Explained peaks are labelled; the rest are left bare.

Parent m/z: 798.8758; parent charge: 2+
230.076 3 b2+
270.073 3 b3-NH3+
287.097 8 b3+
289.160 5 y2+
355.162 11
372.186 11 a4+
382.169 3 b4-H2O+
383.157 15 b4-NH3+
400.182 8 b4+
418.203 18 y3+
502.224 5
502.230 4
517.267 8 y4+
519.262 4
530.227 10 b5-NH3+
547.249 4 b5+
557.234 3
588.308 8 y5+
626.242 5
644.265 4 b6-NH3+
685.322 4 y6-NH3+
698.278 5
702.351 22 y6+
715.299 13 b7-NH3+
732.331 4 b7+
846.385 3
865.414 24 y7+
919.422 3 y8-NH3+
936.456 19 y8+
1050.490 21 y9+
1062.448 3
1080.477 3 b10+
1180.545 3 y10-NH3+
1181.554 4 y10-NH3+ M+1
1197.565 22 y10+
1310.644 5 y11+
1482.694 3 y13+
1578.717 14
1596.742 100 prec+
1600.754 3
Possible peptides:
1) NN(deam)GIFNAYNAVENR (0.98)
Elemental formula: C68H101N21O24 | Precursor mass error: +2.6 ppm | Measured neutral mass: 1595.737 Da | Residues whose order the peaks leave open: N13-R14

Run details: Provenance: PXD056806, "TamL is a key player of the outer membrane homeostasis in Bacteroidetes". Taxonomy: Flavobacterium johnsoniae. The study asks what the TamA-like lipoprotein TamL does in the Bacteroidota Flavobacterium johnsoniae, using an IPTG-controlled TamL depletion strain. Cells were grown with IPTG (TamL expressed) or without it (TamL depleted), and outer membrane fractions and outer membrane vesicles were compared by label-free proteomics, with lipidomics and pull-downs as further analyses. Conditions of this sample: medium: CYE medium. Enzyme used for proteolysis: trypsin. Acquisition instrument: timsTOF Pro.